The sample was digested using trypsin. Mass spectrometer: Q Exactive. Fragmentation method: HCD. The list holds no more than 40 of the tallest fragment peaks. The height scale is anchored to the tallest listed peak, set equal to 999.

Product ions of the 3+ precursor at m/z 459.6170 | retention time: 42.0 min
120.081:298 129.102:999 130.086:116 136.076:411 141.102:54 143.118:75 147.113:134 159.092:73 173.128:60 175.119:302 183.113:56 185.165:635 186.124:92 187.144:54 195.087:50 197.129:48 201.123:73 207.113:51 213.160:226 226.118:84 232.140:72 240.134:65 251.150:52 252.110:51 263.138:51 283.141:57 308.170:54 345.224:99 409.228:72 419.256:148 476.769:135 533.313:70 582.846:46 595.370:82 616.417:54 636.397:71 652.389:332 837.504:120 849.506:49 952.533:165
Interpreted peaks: 175.119: y1, 185.165: a2, 186.124: int GK, 195.087: int GH, 213.160: b2, 232.140: y2, 251.150: int HL, 308.170: int GHL, 345.224: y3, 419.256: y8++, 476.769: y9++, 533.313: y10++, 582.846: y11++, 595.370: y5, 652.389: y6, 837.504: y8, 952.533: y9
Peptide call: VIVIDGKGHLLGR
Estimated probability: 0.99
Monoisotopic mass: 1375.8300 Da | Mass error: -0.6 ppm | Share of listed intensity explained: 47% | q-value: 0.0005 | Residues the ladder does not order: V1-I2, G6-K7, H9-L10